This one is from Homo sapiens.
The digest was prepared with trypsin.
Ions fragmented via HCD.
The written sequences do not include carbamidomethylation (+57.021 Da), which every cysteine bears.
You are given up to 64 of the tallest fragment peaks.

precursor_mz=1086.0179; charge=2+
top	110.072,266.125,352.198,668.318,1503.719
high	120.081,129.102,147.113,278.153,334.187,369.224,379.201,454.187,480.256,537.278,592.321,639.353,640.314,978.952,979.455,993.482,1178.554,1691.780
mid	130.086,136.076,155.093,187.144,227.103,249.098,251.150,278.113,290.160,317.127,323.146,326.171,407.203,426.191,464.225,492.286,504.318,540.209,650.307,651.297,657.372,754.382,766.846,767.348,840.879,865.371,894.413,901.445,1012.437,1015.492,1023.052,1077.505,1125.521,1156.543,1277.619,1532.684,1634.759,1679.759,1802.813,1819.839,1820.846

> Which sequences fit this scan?
TLHQGMPEVYNFDFITMK
Posterior probability: 99%

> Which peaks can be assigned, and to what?
| m/z | ion |
|---|---|
| 352.198 | b3 |
| 110.072 | imm H |
| 1503.719 | y12 |
| 668.318 | b6 |
| 266.125 | int. HQ |
| 537.278 | b5 |
| 379.201 | y3 |
| 979.455 | y16²⁺+i |
| 480.256 | b4 |
| 978.952 | y16²⁺ |
| 1691.780 | y14 |
| 639.353 | y5 |
| 147.113 | y1 |
| 120.081 | imm F |
| 454.187 | int. HQGM |
| 278.153 | y2 |
| 1178.554 | y9 |
| 129.102 | y1-H2O |
| 993.482 | b9 |
| 334.187 | b3-H2O |
| 492.286 | y4 |
| 650.307 | b6-H2O |
| 136.076 | imm Y |
| 1015.492 | y8 |
| 1077.505 | parent-NH3²⁺ |
| 323.146 | int. HQG |
| 1802.813 | y15-NH3 |
| 187.144 | a2 |
| 754.382 | y6 |
| 1532.684 | b13 |
| 1820.846 | y15+i |
| 227.103 | int. PE |
| 901.445 | y7 |
| 130.086 | y1-NH3 |
| 1156.543 | b10 |
| 894.413 | b8 |
| 1679.759 | b14 |
| 326.171 | int. PEV |
| 1277.619 | y10 |
| 1634.759 | y13 |
| 1819.839 | y15 |
| 317.127 | int. QGM |
| 651.297 | b6-NH3 |
| 767.348 | b13²⁺+i |
| 540.209 | int. YNFD |
| 766.846 | b13²⁺ |
| 278.113 | int. YN |
| 251.150 | int. LH |

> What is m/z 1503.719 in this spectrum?
Ion y12 is the peak at m/z 1503.719: the last 12 residues (PEVYNFDFITMK), charge 1+.

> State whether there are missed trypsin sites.
Count: 0.

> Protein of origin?
Phospholipase B-like 1 (PLBD1, Q6P4A8), residues 528 to 545.

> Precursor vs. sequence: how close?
-0.7 ppm, based on a calculated m/z of 1086.0186.